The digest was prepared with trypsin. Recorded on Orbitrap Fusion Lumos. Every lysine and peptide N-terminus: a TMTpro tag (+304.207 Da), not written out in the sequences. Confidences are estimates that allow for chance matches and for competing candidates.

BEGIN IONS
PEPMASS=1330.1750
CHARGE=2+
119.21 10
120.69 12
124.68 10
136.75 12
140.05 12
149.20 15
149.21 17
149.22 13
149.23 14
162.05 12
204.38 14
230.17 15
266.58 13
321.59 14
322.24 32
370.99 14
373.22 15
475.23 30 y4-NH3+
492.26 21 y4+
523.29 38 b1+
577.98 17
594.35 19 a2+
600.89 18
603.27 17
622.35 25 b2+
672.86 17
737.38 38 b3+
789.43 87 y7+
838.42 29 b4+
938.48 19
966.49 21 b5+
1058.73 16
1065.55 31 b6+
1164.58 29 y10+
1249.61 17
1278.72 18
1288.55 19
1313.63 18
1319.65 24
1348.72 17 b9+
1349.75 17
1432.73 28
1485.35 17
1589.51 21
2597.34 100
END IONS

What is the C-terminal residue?
That is arginine (R).

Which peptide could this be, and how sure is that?
W[+31.9898]VDTQVVLAM[+15.9949]PYDTPVPGYR
Estimated probability: 90%
Other contenders: none in contention

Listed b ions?
b1, b2, b3, b4, b5, b6 and b9.

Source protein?
Glycogen phosphorylase, muscle form (Pygm, Q9WUB3), residues 216 to 235; number of other genes with the same peptide: 1.

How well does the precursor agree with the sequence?
We calculate m/z 1330.1735, so the error is +1.1 ppm.